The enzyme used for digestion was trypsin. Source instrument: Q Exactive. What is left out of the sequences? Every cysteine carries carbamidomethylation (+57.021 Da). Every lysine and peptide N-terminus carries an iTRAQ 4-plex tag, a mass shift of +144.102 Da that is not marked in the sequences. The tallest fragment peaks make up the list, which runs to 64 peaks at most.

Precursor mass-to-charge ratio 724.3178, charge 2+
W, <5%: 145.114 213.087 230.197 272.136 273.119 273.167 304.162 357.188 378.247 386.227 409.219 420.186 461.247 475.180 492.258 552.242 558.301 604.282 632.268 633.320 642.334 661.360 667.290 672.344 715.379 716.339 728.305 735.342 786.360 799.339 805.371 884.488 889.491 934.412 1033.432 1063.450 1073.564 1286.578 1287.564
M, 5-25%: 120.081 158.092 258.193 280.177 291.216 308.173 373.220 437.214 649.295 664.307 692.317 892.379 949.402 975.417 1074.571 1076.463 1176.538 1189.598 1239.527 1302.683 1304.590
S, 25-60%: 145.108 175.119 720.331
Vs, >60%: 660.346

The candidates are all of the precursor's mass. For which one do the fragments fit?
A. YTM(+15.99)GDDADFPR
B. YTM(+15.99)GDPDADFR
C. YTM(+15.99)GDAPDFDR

Pick C, YTM(+15.99)GDAPDFDR.

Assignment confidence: almost certain, 99%
Fragment annotation:
175.119: y1
720.331: y6
145.108: intact tag
437.214: y3
1076.463: y10-CH4SO
664.307: b5-CH4SO
975.417: y9-CH4SO
308.173: b1
892.379: y8
280.177: a1
649.295: y5
692.317: precursor-CH4SO++
158.092: y1-NH3
120.081: imm F
272.136: y2-H2O
632.268: y5-NH3
728.305: b5
475.180: internal PDFD
735.342: b6-CH4SO
273.119: y2-NH3
409.219: b2
420.186: y3-NH3
799.339: b6
492.258: b3-CH4SO
552.242: y4